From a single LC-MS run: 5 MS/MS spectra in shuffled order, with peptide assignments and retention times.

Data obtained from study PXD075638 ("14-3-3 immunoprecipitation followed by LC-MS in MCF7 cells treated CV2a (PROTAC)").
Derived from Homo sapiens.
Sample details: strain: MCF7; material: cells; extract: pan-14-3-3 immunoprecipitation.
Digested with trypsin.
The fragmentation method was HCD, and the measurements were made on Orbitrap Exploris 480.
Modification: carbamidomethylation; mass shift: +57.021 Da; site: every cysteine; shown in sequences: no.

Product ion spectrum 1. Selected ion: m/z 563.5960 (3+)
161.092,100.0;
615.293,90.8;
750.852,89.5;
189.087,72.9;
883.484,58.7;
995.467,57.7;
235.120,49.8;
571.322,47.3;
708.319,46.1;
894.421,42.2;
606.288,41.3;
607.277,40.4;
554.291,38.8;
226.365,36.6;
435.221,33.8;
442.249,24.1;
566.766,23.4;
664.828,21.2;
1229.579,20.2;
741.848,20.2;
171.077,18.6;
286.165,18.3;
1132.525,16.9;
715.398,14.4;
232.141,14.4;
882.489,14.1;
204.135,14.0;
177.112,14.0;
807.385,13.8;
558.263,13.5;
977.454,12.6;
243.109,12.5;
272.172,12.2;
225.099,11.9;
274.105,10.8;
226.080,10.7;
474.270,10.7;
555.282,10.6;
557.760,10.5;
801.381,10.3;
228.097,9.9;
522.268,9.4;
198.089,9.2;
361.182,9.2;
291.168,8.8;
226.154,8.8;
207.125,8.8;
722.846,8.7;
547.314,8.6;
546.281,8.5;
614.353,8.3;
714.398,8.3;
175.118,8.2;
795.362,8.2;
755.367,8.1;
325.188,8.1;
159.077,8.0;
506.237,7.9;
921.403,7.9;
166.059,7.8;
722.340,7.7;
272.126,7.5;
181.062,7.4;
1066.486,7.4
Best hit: STGDVPHTSVTGDSGSGK - 0.99
Peak assignments: [(161.092, "a2"), (615.293, "y13 2+"), (750.852, "y16 2+"), (189.087, "b2"), (995.467, "y11"), (235.120, "internal PH"), (708.319, "y8"), (894.421, "y10"), (606.288, "y13-H2O 2+"), (435.221, "y5"), (566.766, "y12 2+"), (664.828, "y14 2+"), (1229.579, "y13"), (741.848, "y16-H2O 2+"), (171.077, "b2-H2O"), (1132.525, "y12"), (204.135, "y2"), (807.385, "y9"), (558.263, "y12-H2O 2+ 13C"), (977.454, "y11-H2O"), (274.105, "internal TGD"), (557.760, "y12-H2O 2+"), (801.381, "y17 2+"), (228.097, "b3-H2O"), (522.268, "internal PHTSV"), (291.168, "y3"), (207.125, "internal PH-CO"), (722.846, "y15 2+ 13C"), (795.362, "b8"), (159.077, "internal TG"), (722.340, "y15 2+"), (272.126, "internal GDV")]
RT: 14.0 min

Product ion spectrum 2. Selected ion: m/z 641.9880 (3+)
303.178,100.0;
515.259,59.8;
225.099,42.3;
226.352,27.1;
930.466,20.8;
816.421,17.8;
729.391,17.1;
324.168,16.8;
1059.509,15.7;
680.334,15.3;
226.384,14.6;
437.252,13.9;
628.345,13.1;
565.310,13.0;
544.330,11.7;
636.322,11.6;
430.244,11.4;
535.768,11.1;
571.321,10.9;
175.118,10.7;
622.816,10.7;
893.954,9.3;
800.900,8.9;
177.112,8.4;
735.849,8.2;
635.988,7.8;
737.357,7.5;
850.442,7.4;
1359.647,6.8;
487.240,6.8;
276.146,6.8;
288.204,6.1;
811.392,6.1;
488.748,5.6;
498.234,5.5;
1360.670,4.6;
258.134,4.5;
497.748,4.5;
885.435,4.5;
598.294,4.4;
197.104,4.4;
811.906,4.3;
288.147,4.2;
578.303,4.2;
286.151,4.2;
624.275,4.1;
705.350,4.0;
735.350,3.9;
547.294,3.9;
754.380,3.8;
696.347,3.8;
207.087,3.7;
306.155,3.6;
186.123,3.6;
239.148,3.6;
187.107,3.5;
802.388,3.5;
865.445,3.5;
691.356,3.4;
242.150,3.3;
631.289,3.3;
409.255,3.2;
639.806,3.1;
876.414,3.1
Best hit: HSVIQN(deam)GKENSTIPDQR - 0.99
Peak assignments: [(303.178, "y2"), (515.259, "y4"), (225.099, "b2"), (930.466, "y8"), (816.421, "y7"), (729.391, "y6"), (324.168, "b3"), (1059.509, "y9"), (680.334, "b6"), (437.252, "b4"), (628.345, "y5"), (565.310, "b5"), (636.322, "precursor-NH3 3+"), (175.118, "y1"), (622.816, "y11 2+"), (893.954, "y16 2+"), (800.900, "y14 2+"), (735.849, "y13-NH3 2+"), (635.988, "precursor-H2O 3+"), (737.357, "b7"), (850.442, "y15 2+"), (1359.647, "y12"), (811.392, "b15 2+"), (488.748, "b9-H2O 2+"), (498.234, "y4-NH3"), (258.134, "y4 2+"), (497.748, "b9 2+"), (885.435, "y16-NH3 2+"), (598.294, "b11 2+"), (197.104, "a2"), (286.151, "y2-NH3"), (705.350, "b13 2+"), (735.350, "y13-H2O 2+"), (547.294, "b5-H2O"), (696.347, "b13-H2O 2+"), (207.087, "b2-H2O"), (306.155, "b3-H2O"), (186.123, "internal GK"), (187.107, "internal SV"), (802.388, "b15-H2O 2+"), (865.445, "b8"), (242.150, "internal IQ"), (409.255, "a4"), (639.806, "b12-H2O 2+")]
RT: 17.5 min

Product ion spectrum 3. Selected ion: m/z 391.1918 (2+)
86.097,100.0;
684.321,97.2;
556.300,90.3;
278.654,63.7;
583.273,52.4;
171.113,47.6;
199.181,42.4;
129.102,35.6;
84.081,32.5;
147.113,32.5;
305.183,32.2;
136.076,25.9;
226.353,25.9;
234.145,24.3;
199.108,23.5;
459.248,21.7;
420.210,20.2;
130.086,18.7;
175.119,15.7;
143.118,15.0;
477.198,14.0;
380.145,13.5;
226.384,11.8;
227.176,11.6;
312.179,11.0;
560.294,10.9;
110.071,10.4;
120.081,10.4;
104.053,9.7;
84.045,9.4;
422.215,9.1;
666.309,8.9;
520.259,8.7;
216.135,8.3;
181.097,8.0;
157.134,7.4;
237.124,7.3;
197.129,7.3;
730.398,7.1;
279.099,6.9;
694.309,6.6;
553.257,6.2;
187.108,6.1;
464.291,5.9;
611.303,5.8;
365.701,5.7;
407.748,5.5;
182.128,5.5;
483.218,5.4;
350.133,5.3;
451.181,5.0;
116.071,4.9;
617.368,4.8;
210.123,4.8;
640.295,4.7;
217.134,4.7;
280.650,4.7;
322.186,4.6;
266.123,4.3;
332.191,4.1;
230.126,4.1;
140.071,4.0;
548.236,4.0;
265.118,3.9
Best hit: PTYDASK - 0.99
Peak assignments: [(684.321, "y6"), (583.273, "y5"), (171.113, "a2"), (129.102, "y1-H2O"), (84.081, "immonium K-NH3"), (147.113, "y1"), (305.183, "y3"), (136.076, "immonium Y"), (234.145, "y2"), (199.108, "b2"), (420.210, "y4"), (130.086, "y1-NH3"), (477.198, "b4"), (380.145, "internal TYD"), (666.309, "y6-H2O"), (216.135, "y2-H2O"), (181.097, "b2-H2O"), (350.133, "internal YDA"), (451.181, "internal TYDA"), (548.236, "b5")]
RT: 25.1 min

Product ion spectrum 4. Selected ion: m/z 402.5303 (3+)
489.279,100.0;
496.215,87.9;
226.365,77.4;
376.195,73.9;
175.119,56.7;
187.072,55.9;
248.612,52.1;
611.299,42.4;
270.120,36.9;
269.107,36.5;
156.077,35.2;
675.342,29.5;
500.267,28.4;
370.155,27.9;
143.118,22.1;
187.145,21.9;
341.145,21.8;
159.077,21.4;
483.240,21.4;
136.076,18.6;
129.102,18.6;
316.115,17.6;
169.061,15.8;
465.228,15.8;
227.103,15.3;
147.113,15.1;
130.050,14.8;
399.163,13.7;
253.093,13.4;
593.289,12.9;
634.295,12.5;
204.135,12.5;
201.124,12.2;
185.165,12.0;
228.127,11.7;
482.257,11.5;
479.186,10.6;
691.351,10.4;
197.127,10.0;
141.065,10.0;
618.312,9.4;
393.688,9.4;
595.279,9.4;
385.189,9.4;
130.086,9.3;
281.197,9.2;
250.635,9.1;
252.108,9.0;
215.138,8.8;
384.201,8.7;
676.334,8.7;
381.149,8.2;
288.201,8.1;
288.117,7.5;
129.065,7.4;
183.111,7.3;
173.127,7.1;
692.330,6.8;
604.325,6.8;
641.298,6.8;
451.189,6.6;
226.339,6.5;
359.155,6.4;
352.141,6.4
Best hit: MHTLQVPENH - 0.99
Peak assignments: [(496.215, "y4"), (248.612, "y4 2+"), (611.299, "b5"), (270.120, "y2"), (269.107, "b2"), (156.077, "y1"), (370.155, "b3"), (341.145, "internal PEN"), (483.240, "b4"), (465.228, "b4-H2O"), (399.163, "y3"), (253.093, "y2-NH3"), (593.289, "b5-H2O"), (479.186, "y4-NH3"), (595.279, "y5"), (252.108, "y2-H2O"), (381.149, "y3-H2O"), (352.141, "b3-H2O")]
RT: 20.5 min

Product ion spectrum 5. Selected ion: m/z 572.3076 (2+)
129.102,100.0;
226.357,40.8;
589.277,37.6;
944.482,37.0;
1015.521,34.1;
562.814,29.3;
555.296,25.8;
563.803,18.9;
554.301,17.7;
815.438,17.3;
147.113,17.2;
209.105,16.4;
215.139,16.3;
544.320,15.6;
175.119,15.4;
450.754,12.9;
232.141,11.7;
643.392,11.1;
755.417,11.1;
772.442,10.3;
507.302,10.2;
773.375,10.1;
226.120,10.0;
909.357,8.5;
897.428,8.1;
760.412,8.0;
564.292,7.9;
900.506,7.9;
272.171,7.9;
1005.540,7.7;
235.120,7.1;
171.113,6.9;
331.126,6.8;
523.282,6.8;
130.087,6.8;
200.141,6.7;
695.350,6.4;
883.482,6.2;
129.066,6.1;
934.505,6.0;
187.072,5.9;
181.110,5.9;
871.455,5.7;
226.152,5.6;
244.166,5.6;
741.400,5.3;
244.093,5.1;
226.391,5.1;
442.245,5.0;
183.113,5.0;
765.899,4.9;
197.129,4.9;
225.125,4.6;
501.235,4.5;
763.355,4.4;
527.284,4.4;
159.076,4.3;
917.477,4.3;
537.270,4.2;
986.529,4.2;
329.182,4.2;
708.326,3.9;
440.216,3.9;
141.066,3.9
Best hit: KAEGDVAALNR - 0.99
Peak assignments: [(944.482, "y9"), (1015.521, "y10"), (563.803, "precursor-NH3 2+"), (815.438, "y8"), (544.320, "y5"), (175.119, "y1"), (643.392, "y6"), (200.141, "b2"), (741.400, "y7-NH3"), (183.113, "b2-NH3"), (501.235, "b5"), (329.182, "b3")]
RT: 13.8 min